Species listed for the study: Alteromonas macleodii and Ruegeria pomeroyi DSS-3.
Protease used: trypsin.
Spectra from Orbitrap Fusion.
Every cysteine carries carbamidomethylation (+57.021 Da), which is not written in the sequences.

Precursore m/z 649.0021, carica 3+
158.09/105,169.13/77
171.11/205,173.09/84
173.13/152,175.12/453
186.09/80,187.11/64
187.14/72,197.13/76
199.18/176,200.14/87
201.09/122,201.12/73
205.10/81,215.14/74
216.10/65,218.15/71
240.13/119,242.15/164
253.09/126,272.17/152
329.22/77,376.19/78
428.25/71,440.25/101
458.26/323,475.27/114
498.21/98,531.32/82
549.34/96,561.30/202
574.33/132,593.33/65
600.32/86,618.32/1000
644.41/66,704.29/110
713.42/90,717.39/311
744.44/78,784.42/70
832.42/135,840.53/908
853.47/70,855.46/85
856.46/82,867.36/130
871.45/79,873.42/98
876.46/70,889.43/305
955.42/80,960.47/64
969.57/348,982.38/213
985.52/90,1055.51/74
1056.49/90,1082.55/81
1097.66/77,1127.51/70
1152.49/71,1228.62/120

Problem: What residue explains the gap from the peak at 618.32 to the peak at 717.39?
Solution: The step is 99.07; valine (V) has residue mass 99.07 and matches it.

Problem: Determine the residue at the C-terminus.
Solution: Arginine [R].

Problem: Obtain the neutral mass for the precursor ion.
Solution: The neutral mass is 1943.984 Da, from (m/z − 1.00728) × 3.

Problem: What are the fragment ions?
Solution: 158.09 (y1-NH3) | 175.12 (y1) | 200.14 (b2) | 216.10 (internal GGT) | 428.25 (b4) | 561.30 (y5) | 618.32 (y6) | 713.42 (b7) | 717.39 (y7) | 832.42 (y8) | 853.47 (b9-H2O) | 889.43 (y9) | 960.47 (y10) | 985.52 (b10) | 1056.49 (y11-H2O) | 1228.62 (b13)

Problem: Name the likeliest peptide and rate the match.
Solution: AKLDATLGTNAGDVGGTLDR (99%)
Another precursor seems to contribute: SLKEPVLAIATR (2+), giving 201.12 (b2) | 329.22 (b3) | 458.26 (b4) | 531.32 (y5) | 644.41 (y6) | 840.53 (y8) | 969.57 (y9)